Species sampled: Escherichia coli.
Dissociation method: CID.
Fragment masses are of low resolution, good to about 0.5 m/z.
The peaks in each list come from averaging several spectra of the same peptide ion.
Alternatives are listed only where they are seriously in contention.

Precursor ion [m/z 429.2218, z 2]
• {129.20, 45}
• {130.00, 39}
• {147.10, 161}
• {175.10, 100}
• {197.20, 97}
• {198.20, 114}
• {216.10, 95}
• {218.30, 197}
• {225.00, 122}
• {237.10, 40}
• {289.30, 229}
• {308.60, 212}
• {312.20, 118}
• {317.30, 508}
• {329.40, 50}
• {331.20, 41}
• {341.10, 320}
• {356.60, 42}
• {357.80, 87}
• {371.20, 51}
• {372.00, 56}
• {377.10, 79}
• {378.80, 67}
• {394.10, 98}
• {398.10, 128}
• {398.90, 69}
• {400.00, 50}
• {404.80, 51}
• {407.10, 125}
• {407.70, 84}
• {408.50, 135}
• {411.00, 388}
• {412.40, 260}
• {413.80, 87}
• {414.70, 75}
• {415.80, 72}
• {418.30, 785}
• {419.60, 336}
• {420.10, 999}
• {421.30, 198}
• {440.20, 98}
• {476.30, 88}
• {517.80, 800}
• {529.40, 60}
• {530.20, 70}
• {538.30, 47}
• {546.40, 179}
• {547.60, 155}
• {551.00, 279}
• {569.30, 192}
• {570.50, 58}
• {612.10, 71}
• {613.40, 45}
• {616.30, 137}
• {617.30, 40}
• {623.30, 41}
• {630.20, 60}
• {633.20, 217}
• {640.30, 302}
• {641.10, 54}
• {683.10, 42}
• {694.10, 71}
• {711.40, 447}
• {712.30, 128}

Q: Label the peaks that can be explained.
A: 147.10 y1 +K; 218.30 y2 +A; 289.30 y3 +A; 418.30 y4 +E; 546.40 y5 +Q; 633.20 y6 +S; 317.30 y6^2; 225.00 b2 +Q[Gln->pyro-Glu]I; 312.20 b3 +S; 440.20 b4 +Q; 569.30 b5 +E; 640.30 b6 +A; 711.40 b7 +A; 129.20 y1-H2O; 529.40 y5-NH3; 616.30 y6-NH3; 623.30 b6-NH3; 197.20 a2; 420.10 precursor-H2O^2; 617.30 y6-NH3 M+1; 712.30 b7 M+1

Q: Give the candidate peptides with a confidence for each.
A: Q[Gln->pyro-Glu]ISQEAAK
P(correct): 0.99
Alternatives: n/a